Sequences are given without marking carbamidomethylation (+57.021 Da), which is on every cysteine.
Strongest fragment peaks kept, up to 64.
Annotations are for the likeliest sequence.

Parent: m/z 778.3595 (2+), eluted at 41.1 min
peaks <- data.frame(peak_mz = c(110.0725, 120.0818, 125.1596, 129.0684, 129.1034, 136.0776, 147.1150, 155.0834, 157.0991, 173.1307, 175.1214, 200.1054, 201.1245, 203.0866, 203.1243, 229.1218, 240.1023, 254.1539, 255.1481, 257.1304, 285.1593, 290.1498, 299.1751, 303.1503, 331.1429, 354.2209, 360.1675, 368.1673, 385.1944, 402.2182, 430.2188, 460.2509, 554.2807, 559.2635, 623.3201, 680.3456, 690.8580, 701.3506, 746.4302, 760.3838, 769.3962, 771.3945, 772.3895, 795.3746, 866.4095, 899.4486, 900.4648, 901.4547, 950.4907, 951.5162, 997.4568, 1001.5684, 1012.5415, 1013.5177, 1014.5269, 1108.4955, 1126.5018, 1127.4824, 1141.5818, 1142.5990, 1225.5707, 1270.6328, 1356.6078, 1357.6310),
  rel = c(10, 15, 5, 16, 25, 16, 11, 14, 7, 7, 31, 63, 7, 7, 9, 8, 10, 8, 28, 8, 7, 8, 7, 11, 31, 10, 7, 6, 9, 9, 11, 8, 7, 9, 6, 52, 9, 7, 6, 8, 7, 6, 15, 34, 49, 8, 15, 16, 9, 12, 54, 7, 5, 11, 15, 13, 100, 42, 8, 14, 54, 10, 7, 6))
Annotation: b(2) 129.0684 | Y immonium 136.0776 | y(1) 175.1214 | b(3) 200.1054 | int. VE-CO 201.1245 | int. AM 203.0866 | int. VE 229.1218 | y(2) 290.1498 | a(4) 303.1503 | b(4) 331.1429 | b(5) 430.2188 | y(4) 460.2509 | b(6) 559.2635 | y(5) 623.3201 | y(6) 680.3456 | y(7) 795.3746 | y(8) 866.4095 | y(9) 997.4568 | y(10)-H2O 1108.4955 | y(10) 1126.5018 | y(11) 1225.5707 | y(12) 1356.6078
Peptide call: GAAMVEMADGYAVDR (very strong)
Mods: none
Intensity explained: 57%
Bond coverage: 12 of 14
Source protein: Heterogeneous nuclear ribonucleoprotein L (HNRNPL, P14866)
Organism: Homo sapiens
Neutral mass: 1554.704 Da
Cleavage: one end was not made by the enzyme
Residues the ladder does not order: G1-A2, A12-V13

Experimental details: Taxon: Homo sapiens. Experimental condition: strain: HK-2; material: cells; treatment: sodium oxalate. Digest: trypsin. Tandem mass spectra were obtained on Q Exactive by means of HCD fragmentation.